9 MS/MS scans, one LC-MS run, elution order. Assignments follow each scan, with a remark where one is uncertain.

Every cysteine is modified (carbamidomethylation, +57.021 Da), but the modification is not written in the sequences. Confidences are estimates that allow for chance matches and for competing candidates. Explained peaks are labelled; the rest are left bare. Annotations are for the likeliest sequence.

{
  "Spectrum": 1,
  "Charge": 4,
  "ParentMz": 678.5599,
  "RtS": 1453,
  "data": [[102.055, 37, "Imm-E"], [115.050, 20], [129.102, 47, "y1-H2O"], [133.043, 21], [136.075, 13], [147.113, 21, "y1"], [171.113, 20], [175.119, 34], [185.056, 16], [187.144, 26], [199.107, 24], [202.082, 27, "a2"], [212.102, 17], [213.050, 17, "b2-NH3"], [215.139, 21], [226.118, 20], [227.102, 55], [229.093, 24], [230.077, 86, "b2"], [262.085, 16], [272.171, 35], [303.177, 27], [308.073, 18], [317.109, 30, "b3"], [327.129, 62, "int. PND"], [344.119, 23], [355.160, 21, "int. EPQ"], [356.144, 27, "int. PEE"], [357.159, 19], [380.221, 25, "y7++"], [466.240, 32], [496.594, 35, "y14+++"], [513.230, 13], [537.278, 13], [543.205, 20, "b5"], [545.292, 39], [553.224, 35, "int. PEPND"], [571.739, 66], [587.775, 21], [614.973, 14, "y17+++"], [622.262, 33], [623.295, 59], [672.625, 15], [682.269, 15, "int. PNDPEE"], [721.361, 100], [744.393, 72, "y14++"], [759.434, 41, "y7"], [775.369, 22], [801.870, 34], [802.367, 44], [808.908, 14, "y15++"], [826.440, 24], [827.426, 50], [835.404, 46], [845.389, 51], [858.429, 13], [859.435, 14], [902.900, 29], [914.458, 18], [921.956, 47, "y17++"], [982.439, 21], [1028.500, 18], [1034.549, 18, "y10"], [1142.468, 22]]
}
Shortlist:
1. DNSPEPNDPEEPQEVSSTPSDKKGK (confidence 90%)
PTMs: none; Chemical formula: C111H175N31O48; Precursor mass error: -3.7 ppm; Intensity explained: 36%; Organism: Homo sapiens

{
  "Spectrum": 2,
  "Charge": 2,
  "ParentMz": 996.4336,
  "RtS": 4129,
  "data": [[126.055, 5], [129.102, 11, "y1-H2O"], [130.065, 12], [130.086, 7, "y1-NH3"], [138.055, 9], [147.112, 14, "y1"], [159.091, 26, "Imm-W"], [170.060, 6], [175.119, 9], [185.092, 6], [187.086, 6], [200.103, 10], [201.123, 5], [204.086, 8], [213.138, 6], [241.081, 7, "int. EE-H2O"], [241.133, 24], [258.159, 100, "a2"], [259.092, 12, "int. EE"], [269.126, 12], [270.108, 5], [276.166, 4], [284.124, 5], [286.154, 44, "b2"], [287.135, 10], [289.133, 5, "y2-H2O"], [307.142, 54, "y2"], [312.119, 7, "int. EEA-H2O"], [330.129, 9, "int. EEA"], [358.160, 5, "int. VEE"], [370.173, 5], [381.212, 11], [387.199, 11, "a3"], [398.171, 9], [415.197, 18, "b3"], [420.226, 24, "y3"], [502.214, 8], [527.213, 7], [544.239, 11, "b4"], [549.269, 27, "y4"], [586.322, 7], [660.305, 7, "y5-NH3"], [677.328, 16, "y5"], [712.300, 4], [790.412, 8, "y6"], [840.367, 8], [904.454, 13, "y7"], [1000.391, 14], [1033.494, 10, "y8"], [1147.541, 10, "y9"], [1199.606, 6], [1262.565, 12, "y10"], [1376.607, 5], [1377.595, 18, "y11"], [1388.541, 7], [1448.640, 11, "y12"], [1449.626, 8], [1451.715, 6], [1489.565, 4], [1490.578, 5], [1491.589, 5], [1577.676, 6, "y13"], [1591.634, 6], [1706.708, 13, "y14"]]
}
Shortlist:
1. WVEEADN[+0.9840]NENLQEICK (confidence 90%)
2. WVEEADNN[+0.9840]ENLQEICK (confidence 5%)
Positional isomers that this scan does not fully resolve.
PTMs: deamidation on N7; Chemical formula: C83H126N22O33S; Precursor mass error: -2.6 ppm; Intensity explained: 66%

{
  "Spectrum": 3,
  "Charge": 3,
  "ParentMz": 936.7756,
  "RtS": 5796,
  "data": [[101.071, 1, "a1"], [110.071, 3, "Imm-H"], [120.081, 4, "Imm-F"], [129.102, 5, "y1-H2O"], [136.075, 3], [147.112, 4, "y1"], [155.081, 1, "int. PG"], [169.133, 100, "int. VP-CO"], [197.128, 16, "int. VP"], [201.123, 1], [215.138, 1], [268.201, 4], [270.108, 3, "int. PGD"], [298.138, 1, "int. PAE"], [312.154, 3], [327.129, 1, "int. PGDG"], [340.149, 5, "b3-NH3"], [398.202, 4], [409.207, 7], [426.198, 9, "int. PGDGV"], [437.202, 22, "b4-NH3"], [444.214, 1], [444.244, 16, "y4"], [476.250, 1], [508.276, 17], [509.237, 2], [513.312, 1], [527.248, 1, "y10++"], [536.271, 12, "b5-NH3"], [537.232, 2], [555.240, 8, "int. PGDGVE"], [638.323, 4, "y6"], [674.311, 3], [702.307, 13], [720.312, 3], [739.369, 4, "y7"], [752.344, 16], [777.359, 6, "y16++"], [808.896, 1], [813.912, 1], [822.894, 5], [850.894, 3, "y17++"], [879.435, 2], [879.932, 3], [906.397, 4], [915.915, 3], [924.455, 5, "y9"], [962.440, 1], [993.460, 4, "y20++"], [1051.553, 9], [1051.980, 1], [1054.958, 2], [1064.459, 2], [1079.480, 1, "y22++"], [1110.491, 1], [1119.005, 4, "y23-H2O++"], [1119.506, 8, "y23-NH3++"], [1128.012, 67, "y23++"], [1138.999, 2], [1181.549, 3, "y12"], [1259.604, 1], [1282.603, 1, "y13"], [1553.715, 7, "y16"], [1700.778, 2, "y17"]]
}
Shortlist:
1. QEVPVPGDGVEFPSSTGAEGQTGHPAEK with an M+1 precursor (confidence 85%)
PTMs: none; Chemical formula: C120H183N33O45; Intensity explained: 73%; Organism: Homo sapiens

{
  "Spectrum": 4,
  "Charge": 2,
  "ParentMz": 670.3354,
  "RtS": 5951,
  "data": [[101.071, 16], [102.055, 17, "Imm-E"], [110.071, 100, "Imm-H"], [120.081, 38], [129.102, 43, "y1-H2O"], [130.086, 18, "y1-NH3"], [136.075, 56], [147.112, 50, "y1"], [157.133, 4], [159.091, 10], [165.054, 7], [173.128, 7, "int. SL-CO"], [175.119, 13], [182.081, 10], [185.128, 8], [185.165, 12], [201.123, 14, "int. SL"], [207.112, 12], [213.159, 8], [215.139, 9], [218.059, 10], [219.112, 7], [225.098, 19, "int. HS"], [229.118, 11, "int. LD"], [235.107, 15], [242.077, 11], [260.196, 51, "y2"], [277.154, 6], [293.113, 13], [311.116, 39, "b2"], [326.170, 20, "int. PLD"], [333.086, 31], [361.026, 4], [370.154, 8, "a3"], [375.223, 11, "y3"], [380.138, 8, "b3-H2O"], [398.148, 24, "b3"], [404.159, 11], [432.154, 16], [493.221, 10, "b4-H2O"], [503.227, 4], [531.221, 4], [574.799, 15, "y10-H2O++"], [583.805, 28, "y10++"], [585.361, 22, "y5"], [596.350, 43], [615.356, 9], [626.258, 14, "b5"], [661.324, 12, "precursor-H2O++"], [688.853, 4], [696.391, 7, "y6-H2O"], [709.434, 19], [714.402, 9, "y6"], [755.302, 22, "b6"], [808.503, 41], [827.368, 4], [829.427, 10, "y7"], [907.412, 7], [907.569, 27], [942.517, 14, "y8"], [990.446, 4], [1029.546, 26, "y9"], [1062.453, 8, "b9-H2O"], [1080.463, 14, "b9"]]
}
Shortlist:
1. [+42.0106]-MHSLDEPLDLK (confidence 90%)
PTMs: acetylation on the N-terminus; Chemical formula: C58H94N14O20S; Precursor mass error: +5.4 ppm; Intensity explained: 57%; Organism: Homo sapiens

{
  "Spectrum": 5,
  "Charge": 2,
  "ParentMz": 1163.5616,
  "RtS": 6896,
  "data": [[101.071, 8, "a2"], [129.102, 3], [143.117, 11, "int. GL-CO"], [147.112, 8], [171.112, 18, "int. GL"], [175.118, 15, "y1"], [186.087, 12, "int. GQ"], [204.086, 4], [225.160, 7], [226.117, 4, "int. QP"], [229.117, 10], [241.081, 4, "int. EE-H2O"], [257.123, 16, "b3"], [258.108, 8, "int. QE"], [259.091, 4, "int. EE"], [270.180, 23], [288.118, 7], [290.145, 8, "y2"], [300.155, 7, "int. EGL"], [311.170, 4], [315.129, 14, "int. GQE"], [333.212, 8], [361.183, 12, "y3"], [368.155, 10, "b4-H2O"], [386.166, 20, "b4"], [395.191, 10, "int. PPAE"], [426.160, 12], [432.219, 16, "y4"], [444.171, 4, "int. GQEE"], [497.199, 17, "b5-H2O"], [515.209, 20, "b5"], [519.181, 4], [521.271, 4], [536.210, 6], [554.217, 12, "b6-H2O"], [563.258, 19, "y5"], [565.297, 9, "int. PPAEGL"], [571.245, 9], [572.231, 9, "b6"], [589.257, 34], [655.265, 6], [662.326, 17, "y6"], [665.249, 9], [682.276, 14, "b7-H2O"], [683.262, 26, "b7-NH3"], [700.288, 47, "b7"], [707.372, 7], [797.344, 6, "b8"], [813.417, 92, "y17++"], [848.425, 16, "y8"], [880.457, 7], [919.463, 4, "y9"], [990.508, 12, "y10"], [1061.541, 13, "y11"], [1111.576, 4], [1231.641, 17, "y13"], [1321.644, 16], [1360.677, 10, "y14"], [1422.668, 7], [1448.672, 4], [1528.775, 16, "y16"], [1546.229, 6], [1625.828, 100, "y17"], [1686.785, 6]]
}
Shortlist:
1. AGQEEGQPPAEGLAAASVVMAADR with an M+1 precursor (confidence 90%)
PTMs: none; Chemical formula: C96H157N29O36S; Intensity explained: 76%; Organism: Homo sapiens

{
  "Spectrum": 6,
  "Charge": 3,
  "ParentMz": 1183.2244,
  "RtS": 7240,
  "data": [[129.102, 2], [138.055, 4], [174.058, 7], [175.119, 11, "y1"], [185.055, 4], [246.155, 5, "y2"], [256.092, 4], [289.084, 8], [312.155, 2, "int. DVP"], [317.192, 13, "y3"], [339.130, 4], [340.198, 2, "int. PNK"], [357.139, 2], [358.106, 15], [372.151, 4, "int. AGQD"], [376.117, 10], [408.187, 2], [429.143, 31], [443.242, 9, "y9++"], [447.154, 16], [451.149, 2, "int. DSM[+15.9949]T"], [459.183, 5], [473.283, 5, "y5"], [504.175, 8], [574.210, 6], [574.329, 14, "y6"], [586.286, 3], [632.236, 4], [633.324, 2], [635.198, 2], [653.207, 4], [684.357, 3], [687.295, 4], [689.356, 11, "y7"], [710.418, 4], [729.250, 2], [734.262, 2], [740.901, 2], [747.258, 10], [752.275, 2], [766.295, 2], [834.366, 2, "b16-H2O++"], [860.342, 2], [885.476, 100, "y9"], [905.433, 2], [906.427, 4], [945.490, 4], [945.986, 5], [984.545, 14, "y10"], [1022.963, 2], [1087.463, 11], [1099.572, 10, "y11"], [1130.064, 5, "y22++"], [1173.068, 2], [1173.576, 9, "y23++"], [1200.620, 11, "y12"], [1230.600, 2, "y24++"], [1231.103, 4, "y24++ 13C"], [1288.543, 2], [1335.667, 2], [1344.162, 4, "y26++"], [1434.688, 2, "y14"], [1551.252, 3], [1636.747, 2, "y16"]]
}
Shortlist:
1. [+43.0058]-MDSAGQDINLNSPNKGLLSDSM[+15.9949]TDVPVDTGVAAR (confidence 90%)
PTMs: carbamylation on the N-terminus and oxidation on M22; Chemical formula: C144H239N43O57S2; Precursor mass error: -1.5 ppm; Intensity explained: 53%; Organism: Homo sapiens

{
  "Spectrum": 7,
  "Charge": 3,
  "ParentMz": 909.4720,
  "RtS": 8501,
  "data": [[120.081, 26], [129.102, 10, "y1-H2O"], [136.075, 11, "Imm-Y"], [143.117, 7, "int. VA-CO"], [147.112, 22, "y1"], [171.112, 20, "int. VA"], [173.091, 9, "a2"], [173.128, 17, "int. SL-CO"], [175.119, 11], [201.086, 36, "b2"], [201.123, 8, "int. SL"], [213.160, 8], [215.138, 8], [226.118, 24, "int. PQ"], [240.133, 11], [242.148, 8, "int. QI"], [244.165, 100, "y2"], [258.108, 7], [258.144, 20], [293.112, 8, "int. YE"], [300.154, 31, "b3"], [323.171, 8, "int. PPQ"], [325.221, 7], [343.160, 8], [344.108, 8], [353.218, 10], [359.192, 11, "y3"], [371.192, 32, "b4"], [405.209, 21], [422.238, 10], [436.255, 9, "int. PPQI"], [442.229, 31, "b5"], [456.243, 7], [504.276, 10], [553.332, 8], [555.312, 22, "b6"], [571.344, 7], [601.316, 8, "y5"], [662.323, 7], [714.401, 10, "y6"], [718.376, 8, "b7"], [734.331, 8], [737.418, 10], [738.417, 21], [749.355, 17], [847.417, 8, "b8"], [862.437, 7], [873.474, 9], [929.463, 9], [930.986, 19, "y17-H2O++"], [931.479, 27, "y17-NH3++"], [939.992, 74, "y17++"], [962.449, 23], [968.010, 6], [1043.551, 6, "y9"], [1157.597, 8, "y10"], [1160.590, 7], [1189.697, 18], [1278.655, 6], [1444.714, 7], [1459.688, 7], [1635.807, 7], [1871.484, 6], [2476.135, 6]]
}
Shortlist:
1. AEVAAIYEPPQIGTQNSLELLEDPK with an M+1 precursor (confidence 90%)
PTMs: none; Chemical formula: C121H193N29O42; Intensity explained: 62%; Organism: Homo sapiens

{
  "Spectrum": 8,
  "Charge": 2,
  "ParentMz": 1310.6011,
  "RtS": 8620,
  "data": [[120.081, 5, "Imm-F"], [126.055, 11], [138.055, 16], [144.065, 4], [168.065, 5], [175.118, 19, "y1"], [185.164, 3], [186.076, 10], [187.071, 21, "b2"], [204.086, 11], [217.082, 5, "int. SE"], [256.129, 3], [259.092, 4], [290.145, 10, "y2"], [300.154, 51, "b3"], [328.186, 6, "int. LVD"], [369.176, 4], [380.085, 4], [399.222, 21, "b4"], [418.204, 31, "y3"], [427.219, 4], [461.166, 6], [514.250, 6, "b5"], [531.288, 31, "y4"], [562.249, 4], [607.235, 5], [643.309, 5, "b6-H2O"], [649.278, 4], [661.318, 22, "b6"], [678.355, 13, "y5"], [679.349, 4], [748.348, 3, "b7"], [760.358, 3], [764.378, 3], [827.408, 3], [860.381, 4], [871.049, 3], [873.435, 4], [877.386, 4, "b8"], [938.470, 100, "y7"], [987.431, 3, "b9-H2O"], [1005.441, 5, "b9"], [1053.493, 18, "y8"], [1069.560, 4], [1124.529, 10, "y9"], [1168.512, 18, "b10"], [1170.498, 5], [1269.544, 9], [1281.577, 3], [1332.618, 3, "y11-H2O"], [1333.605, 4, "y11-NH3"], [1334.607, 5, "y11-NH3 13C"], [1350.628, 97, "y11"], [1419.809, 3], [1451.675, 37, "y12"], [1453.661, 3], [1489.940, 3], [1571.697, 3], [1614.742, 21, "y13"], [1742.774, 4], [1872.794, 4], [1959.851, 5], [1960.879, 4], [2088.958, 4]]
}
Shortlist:
1. DALVDFSEQYTPEADPYFIQDR with an M+1 precursor (confidence 90%)
PTMs: none; Chemical formula: C118H167N27O41; Intensity explained: 77%; Organism: Homo sapiens

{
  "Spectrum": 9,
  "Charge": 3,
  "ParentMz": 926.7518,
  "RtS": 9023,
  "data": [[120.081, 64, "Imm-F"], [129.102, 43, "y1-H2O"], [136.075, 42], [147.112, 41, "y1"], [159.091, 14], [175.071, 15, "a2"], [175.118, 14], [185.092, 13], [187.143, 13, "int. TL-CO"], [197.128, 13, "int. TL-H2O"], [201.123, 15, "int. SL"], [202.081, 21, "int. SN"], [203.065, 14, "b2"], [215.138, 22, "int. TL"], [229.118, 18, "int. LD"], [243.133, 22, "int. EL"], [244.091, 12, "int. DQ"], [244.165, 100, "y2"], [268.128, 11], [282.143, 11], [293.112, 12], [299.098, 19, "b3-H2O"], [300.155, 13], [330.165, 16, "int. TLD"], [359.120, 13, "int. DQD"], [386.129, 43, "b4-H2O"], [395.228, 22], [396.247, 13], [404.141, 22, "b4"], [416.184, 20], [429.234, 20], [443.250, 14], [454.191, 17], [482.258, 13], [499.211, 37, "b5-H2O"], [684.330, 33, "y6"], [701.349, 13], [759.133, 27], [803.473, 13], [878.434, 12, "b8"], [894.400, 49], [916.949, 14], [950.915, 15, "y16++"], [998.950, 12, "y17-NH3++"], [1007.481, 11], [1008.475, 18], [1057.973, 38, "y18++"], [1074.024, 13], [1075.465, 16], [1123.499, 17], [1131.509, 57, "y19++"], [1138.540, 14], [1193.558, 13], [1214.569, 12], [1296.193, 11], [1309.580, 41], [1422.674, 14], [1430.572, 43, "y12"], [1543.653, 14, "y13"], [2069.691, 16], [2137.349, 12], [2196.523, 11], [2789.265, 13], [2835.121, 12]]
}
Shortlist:
1. N[+0.9840]SNSLFTLDELIDQDDCISHSEPK (confidence 70%)
2. NSN[+0.9840]SLFTLDELIDQDDCISHSEPK (confidence 20%)
Positional isomers that this scan does not fully resolve.
Organism: Homo sapiens

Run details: Origin (species): Homo sapiens. The sample: method: strong cation exchange fractionation; extract: strong cation exchange peptide fraction; fraction: SCX fraction 3. Proteins were proteolysed with trypsin. The fragments were produced by HCD.